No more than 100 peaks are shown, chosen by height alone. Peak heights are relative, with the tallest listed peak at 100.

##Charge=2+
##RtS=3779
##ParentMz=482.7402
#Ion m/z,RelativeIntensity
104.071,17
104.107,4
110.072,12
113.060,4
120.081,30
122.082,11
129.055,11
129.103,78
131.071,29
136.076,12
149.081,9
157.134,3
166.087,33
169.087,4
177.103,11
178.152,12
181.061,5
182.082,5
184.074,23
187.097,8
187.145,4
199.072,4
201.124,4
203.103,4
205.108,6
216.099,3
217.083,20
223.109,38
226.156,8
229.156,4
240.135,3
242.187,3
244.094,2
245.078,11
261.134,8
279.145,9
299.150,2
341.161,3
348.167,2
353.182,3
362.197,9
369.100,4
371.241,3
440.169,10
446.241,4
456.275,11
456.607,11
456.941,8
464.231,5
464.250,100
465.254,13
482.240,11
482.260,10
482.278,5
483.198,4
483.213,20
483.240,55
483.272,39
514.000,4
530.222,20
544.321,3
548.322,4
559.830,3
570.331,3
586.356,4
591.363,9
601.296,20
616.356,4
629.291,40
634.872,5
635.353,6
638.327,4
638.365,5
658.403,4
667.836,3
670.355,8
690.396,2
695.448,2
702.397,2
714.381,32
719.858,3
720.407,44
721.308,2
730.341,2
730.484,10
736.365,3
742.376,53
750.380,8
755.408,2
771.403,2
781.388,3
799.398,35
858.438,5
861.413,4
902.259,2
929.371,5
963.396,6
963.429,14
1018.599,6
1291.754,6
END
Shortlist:
  DEERVIGF (confidence 99%)
Modifications: none | Calculated monoisotopic mass: 963.4662 Da | Error: -0.3 ppm | Share of listed intensity explained: 33% | Backbone bonds with an ion: 6 of 7 | Species: Homo sapiens | Measured neutral mass: 963.466 Da
Matched peaks:
120.081	imm. F
166.087	y1
217.083	a2
223.109	y2
245.078	b2
530.222	b4
591.363	y5
601.296	a5
629.291	b5
702.397	y6-H2O
714.381	a6
720.407	y6
742.376	b6
771.403	a7
781.388	b7-H2O
799.398	b7

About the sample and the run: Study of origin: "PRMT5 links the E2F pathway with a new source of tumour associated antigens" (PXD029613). Species of origin: Homo sapiens. Digestion: none; peptides measured without protease treatment. Instrument of acquisition: Orbitrap Fusion Lumos.